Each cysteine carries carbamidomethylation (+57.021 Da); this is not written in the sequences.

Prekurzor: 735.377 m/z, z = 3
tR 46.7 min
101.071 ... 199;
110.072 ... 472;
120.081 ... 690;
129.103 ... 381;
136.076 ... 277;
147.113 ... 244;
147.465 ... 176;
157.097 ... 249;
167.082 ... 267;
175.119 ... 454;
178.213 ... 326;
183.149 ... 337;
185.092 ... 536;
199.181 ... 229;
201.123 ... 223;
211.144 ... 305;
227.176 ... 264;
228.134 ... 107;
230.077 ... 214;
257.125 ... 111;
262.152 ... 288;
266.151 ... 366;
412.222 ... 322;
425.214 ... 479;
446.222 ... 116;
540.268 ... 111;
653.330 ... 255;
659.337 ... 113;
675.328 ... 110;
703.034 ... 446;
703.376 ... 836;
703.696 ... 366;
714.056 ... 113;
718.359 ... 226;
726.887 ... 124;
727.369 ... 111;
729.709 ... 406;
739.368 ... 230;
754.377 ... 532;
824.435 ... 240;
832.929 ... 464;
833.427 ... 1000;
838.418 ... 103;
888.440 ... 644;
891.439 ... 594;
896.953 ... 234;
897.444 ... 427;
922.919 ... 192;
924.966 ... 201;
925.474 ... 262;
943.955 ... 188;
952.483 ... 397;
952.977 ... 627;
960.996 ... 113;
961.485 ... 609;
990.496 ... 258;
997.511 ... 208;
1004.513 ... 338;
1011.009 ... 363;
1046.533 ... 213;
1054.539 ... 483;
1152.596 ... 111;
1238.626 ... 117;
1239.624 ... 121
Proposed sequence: PSVQQGLQQSFLHTLDSYR [very strong]
Elemental formula: C97H150N28O31
Backbone bonds with an ion: 14 of 18
Residues whose order the peaks leave open: G6-Q8, S10-F11, S17-Y18
Peaks accounted for: y18+++ isotope (703.376); imm. F (120.081); y15-NH3++ (888.440); y16-NH3++ isotope (952.977); y7+ (891.439); b2+ (185.092); y6+ (754.377); y3+ (425.214); imm. H (110.072); b15++ (832.929); y1+ (175.119); y18+++ (703.034); y15++ isotope (897.444); p-NH3+++ (729.709); y16-NH3++ (952.483); b3-H2O+ (266.151); y8+ (1004.513); b4+ (412.222); imm. Y (136.076); b2-H2O+ (167.082); b17-NH3++ (925.474); y5+ (653.330); a2+ (157.097); b15-NH3++ (824.435); y15++ (896.953); y12-NH3++ (739.368); b17-H2O++ (924.966); imm. Q (101.071); y10+ isotope (1239.624); y10+ (1238.626); y7++ (446.222); y16++ (960.996); int(QQ) (257.125); b5+ (540.268); y11-NH3++ (675.328); int(VQ) (228.134); b8+ (838.418)

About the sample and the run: Recorded for this sample: run type: standard; material: synthetic tryptic peptide pool. Note that the data were acquired on Orbitrap Fusion ETD with HCD fragmentation. Origin: chemical peptide synthesis.